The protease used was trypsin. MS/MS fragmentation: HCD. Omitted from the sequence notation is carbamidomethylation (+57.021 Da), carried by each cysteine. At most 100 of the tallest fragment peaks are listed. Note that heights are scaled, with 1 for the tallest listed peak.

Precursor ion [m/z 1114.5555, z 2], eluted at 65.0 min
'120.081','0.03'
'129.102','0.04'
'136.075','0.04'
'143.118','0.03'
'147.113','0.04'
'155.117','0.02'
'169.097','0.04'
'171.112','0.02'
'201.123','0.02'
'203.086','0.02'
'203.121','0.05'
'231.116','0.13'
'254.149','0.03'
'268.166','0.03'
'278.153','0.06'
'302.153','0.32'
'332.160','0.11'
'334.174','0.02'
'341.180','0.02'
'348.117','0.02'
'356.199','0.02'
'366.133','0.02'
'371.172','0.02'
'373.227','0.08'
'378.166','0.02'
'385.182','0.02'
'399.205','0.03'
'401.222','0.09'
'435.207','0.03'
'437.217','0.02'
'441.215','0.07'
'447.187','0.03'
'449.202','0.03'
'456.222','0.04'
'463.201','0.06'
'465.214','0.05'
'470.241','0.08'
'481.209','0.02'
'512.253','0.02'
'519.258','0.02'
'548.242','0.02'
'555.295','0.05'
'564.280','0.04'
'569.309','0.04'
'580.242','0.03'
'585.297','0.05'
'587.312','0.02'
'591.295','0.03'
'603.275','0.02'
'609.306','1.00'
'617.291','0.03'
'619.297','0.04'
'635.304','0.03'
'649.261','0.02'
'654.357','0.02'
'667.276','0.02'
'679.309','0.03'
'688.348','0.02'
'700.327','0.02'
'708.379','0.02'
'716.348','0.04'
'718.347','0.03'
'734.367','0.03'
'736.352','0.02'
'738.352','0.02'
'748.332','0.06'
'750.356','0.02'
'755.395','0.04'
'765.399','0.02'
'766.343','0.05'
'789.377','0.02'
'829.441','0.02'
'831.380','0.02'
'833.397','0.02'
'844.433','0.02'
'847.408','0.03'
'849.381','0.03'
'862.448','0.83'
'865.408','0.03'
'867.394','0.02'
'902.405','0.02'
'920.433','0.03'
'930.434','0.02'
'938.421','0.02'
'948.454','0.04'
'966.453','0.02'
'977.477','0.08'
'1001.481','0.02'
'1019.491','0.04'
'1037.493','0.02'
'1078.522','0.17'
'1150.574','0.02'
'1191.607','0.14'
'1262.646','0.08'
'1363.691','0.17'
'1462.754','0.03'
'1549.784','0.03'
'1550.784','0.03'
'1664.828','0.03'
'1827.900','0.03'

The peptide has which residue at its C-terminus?
Lysine, K.

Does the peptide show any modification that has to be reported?
Modifications to report: none.

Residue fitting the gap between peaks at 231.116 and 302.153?
The match is alanine (A): gap 71.037, residue mass 71.037.

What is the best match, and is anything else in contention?
VMAVYDSVTAITDPGVPAYMK, probability 99%

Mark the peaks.
y1-H2O+ 129.102 | imm(Y) 136.075 | AV-CO internal 143.118 | y1+ 147.113 | PA internal 169.097 | AV internal 171.112 | VT internal 201.123 | MA internal 203.086 | a2+ 203.121 | b2+ 231.116 | PGV internal 254.149 | VPA internal 268.166 | y2+ 278.153 | b3+ 302.153 | PAY internal 332.160 | AVY internal 334.174 | a4+ 373.227 | VYD internal 378.166 | b4+ 401.222 | y3+ 441.215 | AVYD internal 449.202 | PAYM internal 463.201 | MAVY internal 465.214 | y4+ 512.253 | b5+ 564.280 | y5+ 609.306 | b6+ 679.309 | y6+ 708.379 | a7+ 738.352 | b7-H2O+ 748.332 | y7+ 765.399 | b7+ 766.343 | b8-H2O+ 847.408 | y8+ 862.448 | b8+ 865.408 | b9-H2O+ 948.454 | b9+ 966.453 | y9+ 977.477 | b10-H2O+ 1019.491 | b10+ 1037.493 | y10+ 1078.522 | b11+ 1150.574 | y11+ 1191.607 | y12+ 1262.646 | y13+ 1363.691 | y14+ 1462.754 | y15+ 1549.784 | y15+ isotope 1550.784 | y16+ 1664.828 | y17+ 1827.900

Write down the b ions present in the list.
b2, b3, b4, b5, b6, b7, b8, b9, b10 and b11.

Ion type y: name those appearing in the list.
y1, y2, y3, y4, y5, y6, y7, y8, y9, y10, y11, y12, y13, y14, y15, y16 and y17.

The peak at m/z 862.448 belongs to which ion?
At m/z 862.448: y8+, corresponding to the last 8 residues (PGVPAYMK), charge 1+.

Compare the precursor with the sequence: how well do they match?
Calculated m/z 1114.5525 implies an error of +2.7 ppm.